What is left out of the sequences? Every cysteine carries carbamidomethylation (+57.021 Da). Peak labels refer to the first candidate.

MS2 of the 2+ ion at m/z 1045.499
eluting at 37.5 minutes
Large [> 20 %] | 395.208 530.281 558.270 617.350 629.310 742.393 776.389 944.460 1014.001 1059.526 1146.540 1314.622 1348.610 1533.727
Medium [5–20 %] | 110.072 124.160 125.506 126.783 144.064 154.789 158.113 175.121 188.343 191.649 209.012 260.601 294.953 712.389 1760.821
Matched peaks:
y1 +R: 175.12
y6: 776.39
y9 +PAD: 1059.53
y10 +S: 1146.54
y12 +SD: 1348.61
b4: 395.21
b5 +Y: 558.27
b6 +A: 629.31
b7 +L: 742.39
b9 +SD: 944.46
b13: 1314.62
a5: 530.28
immonium H: 110.07
Match: SVAHYALSDSPADHM(+15.99)GFLR
Certainty: 90%
Calculated mass: 2088.9687 Da; Intensity explained: 74%; Protein: Sesquipedalian-2 (PHETA2, Q6ICB4); Protein positions: 7-25; Species: Homo sapiens

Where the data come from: The material is from Homo sapiens. Proteolysis was carried out with trypsin. How were the ions fragmented? By HCD.